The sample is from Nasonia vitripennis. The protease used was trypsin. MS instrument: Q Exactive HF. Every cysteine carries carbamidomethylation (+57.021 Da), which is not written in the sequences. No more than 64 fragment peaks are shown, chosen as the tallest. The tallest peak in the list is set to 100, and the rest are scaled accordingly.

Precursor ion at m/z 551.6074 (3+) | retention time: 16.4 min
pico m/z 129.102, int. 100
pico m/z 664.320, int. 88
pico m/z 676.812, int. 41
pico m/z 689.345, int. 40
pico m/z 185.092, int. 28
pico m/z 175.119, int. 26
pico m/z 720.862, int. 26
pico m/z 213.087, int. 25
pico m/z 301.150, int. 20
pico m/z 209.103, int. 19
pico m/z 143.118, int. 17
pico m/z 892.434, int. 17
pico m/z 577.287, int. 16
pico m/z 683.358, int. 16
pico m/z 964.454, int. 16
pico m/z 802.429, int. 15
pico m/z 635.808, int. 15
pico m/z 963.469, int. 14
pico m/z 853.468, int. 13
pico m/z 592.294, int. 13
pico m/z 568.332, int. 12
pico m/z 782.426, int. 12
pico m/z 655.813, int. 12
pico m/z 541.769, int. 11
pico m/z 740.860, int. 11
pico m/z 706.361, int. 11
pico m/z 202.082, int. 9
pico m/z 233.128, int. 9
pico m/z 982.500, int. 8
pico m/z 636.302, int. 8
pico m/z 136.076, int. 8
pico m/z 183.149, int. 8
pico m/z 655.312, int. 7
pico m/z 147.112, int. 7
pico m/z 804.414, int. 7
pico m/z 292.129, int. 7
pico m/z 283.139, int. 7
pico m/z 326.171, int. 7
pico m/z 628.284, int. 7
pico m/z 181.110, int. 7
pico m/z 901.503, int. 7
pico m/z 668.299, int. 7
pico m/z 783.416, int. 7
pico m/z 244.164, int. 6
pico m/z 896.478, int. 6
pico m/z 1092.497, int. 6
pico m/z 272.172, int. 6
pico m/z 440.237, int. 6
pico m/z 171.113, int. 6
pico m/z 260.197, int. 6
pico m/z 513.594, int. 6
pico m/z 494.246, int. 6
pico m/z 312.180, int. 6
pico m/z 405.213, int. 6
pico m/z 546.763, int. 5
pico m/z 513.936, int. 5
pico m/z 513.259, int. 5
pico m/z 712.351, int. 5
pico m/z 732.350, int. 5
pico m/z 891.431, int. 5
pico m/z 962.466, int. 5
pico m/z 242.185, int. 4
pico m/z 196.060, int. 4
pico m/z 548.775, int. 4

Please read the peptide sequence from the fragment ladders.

Precursor neutral mass is 1651.800 Da (m/z 551.6074, charge state 3+).

The y ladder begins at 19.018 (water plus a proton) and is read from the C-terminus:
y1 175.119: +156.101 = R
y2 312.180: +137.061 = H
y3 440.237: +128.057 = Q
y4 568.332: +128.095 = K
y5 683.358: +115.026 = D
y6 782.426: +99.068 = V
y7 853.468: +71.042 = A
y8 982.500: +129.032 = E
MH+ - last y ion: 670.31 = a stretch of undetermined residues

Start at 1.007 (a proton) and follow the b series from the N-terminus:
b2 213.087: +212.080 = a gap, perhaps D + P
b3 326.171: +113.084 = L/I

Joining the ladders at b 326.171 and y 982.500: 345.14 = a stretch of undetermined residues

Result: [212.080 Da]L[345.14 Da]EAVDKQHR, incomplete where a mass is shown. L = Leu or Ile.

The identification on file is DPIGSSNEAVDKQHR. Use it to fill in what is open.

DP weighs 212.080, for the gap of 212.080.
GSSN weighs 345.128, for the gap of 345.14.
Total: 1651.791 Da calculated, 1651.800 Da from the precursor.

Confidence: 90%
Assigned peaks: {"175.119": "y1", "185.092": "a2", "213.087": "b2", "312.180": "y2", "326.171": "b3", "440.237": "y3", "513.259": "y14^3", "513.594": "y14^3 13C", "548.775": "y9^2", "568.332": "y4", "592.294": "y10^2", "635.808": "y11^2", "655.312": "y12-H2O^2", "655.813": "y12-NH3^2", "664.320": "y12^2", "683.358": "y5", "712.351": "y13-NH3^2", "720.862": "y13^2", "782.426": "y6", "853.468": "y7", "982.500": "y8"}
Probable co-eluting peptide: NSVIPDDKSK, 2+, precursor 551.79. Ions: y1 147.112, b2 202.082, b3 301.150, y6 689.345, y7 802.429, y8 901.503